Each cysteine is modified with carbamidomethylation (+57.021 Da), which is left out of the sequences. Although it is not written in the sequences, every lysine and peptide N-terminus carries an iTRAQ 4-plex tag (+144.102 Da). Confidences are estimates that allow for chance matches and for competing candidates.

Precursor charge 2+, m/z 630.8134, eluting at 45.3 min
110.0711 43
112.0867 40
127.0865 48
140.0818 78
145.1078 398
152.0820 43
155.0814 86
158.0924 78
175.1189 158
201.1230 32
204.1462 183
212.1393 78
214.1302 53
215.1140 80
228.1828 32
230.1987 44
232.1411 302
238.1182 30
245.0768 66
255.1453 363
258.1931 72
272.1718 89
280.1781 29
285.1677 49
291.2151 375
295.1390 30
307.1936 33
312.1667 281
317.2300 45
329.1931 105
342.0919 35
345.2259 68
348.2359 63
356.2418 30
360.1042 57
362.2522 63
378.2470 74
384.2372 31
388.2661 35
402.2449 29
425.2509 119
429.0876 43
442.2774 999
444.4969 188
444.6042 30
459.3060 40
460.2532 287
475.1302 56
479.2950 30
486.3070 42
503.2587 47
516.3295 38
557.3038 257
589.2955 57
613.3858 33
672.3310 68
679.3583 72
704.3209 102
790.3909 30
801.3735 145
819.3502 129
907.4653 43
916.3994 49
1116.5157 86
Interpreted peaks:
175.1189 → y1 +R
272.1718 → y2 +P
329.1931 → y3 +G
442.2774 → y4 +L
557.3038 → y5 +D
672.3310 → y6 +D
801.3735 → y7 +E
916.3994 → y8 +D
232.1411 → b1 +S
345.2259 → b2 +L
460.2532 → b3 +D
589.2955 → b4 +E
704.3209 → b5 +D
819.3502 → b6 +D
158.0924 → y1-NH3
255.1453 → y2-NH3
312.1667 → y3-NH3
425.2509 → y4-NH3
204.1462 → a1
317.2300 → a2
127.0865 → int GP-CO
155.0814 → int GP
245.0768 → int DE
342.0919 → int DED-H2O
360.1042 → int DED
475.1302 → int DEDD
112.0867 → immonium R-NH3
145.1078 → whole tag
Assignment: SLDEDDLGPR (prob. 0.99)
Modified residues: only the fixed ones
Error: +0.6 ppm
Explained intensity: 68%
Cleavages seen: 9 of 9
Source protein: WASP homolog-associated protein with actin, membranes and microtubules (WHAMM, Q8TF30)
Protein positions: 263-272
Organism: Homo sapiens
Order not fixed by the main ion series: none

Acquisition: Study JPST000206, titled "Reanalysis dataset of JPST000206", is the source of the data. Sample organism: Homo sapiens. Quantitative phosphoproteomics comparing a metastatic clone of the colorectal cancer cell line HCT116 with its non-metastatic parent clone. Cleaved with trypsin. Recorded on LTQ Orbitrap Velos.